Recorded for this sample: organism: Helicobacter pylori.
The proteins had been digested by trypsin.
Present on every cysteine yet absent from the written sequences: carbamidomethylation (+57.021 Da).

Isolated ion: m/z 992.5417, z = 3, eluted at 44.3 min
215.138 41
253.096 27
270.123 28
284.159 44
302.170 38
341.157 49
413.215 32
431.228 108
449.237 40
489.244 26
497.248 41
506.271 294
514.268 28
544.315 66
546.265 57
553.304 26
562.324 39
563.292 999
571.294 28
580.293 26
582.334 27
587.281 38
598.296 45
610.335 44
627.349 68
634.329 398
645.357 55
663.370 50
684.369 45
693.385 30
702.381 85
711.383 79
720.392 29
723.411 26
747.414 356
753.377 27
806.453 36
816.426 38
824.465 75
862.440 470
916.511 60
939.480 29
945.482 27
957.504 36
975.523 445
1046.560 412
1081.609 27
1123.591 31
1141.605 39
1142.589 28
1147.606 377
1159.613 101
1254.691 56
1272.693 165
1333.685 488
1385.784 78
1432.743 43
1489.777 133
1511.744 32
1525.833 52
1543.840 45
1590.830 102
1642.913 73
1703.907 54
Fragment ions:
- 506.271: y4
- 563.292: y5 +G
- 634.329: y6 +A
- 747.414: y7 +I
- 862.440: y8 +D
- 975.523: y9 +I
- 1046.560: y10 +A
- 1147.606: y11 +T
- 1333.685: y12 +W
- 1432.743: y13 +V
- 1489.777: y14 +G
- 1590.830: y15 +T
- 1703.907: y16 +I
- 215.138: b2 +TL
- 302.170: b3 +S
- 449.237: b4 +F
- 562.324: b5 +L
- 663.370: b6 +T
- 720.392: b7 +G
- 916.511: b9 +PV
- 1159.613: b11 +GW
- 1272.693: b12 +I
- 1385.784: b13 +I
- 1543.840: b15 +TG
- 1642.913: b16 +V
- 489.244: y4-NH3
- 546.265: y5-NH3
- 957.504: y9-H2O
- 284.159: b3-H2O
- 431.228: b4-H2O
- 544.315: b5-H2O
- 645.357: b6-H2O
- 702.381: b7-H2O
- 1141.605: b11-H2O
- 1254.691: b12-H2O
- 1525.833: b15-H2O
Best hit: TLSFLTGPVGWIITGVWTAIDIAGPAYR
Posterior probability: 0.99
Competing matches: -
Modified residues: none
Calculated monoisotopic mass: 2974.5957 Da
Error: +2.6 ppm
Explained intensity: 85%
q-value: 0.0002
Observed mass: 2974.603 Da